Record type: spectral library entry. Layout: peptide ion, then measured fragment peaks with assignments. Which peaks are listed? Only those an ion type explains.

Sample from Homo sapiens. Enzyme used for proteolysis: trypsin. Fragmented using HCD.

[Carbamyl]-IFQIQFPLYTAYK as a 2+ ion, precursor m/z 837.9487
120.081 75 imm F
129.102 28 a1+
136.076 12 imm Y
147.113 10 y1+
157.097 35 b1+
242.150 11 int QI
276.134 100 int FQ
304.165 32 b2+
310.176 7 y2+
381.216 7 y3+
389.219 32 int FQI
432.224 47 b3+
482.262 16 y4+
545.311 19 b4+
645.320 10 y5+
820.436 10 b6+
855.460 73 y7+
1002.530 57 y8+
1113.563 28 y9-NH3+
1130.589 54 y9+
1243.671 42 y10+
Posterior probability: 99%

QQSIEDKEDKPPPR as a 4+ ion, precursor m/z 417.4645
175.119 27 y1+
185.116 3 y3++
233.642 46 y4++
239.114 11 b2-H2O+
240.097 18 b2-NH3+
272.172 24 y2+
326.146 4 b3-H2O+
327.129 5 b3-NH3+
351.212 11 y3-H2O+
355.160 5 int EDK-H2O
369.224 72 y3+
373.172 4 int EDK
439.230 5 b4-H2O+
466.277 100 y4+
501.266 4 int KEDK
541.289 3 y9++
568.271 6 b5-H2O+
594.372 5 y5+
596.802 5 y10-H2O++
605.806 4 y10++
683.298 6 b6-H2O+
Posterior probability: 99%

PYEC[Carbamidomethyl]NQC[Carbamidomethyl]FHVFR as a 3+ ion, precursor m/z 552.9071
110.072 37 imm H
120.081 23 imm F
133.043 22 imm C(cam)
136.076 33 imm Y
175.119 31 y1+
233.129 100 a2+
261.124 30 b2+
265.118 11 int YE-CO
279.661 9 y4++
293.113 11 int YE
322.188 39 y2+
390.167 11 b3+
403.140 9 int C[Carbamidomethyl]NQ
421.256 44 y3+
453.144 7 int YEC[Carbamidomethyl]
488.726 7 y7-NH3++
547.234 8 p-NH3+++
558.316 60 y4+
625.764 16 y9-NH3++
634.278 42 y9++
689.794 36 y10-H2O++
698.799 44 y10++
705.384 38 y5+
771.817 12 y11-NH3++
780.331 43 y11++
865.415 38 y6+
993.474 17 y7+
1107.516 24 y8+
1267.547 12 y9+
Posterior probability: 99%